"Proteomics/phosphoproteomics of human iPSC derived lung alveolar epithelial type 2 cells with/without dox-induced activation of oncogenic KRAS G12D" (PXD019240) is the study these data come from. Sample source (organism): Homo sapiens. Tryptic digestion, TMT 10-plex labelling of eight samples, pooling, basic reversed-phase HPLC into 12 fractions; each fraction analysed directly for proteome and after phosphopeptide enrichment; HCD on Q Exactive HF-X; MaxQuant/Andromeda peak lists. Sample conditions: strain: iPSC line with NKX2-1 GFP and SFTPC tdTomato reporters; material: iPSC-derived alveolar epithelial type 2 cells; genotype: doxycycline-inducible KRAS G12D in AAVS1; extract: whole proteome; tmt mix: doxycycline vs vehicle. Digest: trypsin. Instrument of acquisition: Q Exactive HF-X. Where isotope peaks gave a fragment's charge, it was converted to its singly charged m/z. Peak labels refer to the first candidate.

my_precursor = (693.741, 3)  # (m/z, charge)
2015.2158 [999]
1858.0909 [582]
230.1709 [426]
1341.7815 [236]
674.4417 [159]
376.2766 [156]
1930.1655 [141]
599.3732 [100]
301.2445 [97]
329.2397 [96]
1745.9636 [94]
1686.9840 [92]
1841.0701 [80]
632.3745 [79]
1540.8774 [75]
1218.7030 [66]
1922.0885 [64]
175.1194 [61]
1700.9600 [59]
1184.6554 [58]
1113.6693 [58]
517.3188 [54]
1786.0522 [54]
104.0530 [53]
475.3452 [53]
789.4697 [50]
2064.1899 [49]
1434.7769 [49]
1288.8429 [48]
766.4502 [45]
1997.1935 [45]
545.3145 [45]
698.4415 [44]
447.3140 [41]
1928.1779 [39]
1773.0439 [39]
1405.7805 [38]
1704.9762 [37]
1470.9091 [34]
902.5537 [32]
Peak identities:
376.2766	y1 +K[TMT6plex]
475.3452	y2 +V
674.4417	y4 +AQ
789.4697	y5 +D
902.5537	y6 +L
329.2397	b1 +[TMT6plex]-V
545.3145	b3 +SE
1405.7805	b8
1470.9091	y9-CH4SO
1686.9840	y11-CH4SO
1113.6693	b6-CH4SO
1341.7815	b8-CH4SO
1540.8774	b10-CH4SO
301.2445	a1
517.3188	a3
104.0530	immonium M
230.1709	tag ion
Peptide: [TMT6plex]-VSEM[Oxidation]QK[TMT6plex]LDAQVK[TMT6plex]
ID confidence: almost certain
Alternative assignments: none found
PTMs: a TMT 6/10/11-plex tag on the N-terminus, oxidation on M4, a TMT 6/10/11-plex tag on K6 and a TMT 6/10/11-plex tag on K12
Chemical formula: C82[13C]12H162N19[15N]3O27S
Monoisotopic mass: 2078.2014 Da
Explained intensity: 38%
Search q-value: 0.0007
From protein: Dolichyl-diphosphooligosaccharide--protein glycosyltransferase subunit 1 (RPN1, P04843)
Taxon: Homo sapiens
Precursor neutral mass: 2078.201 Da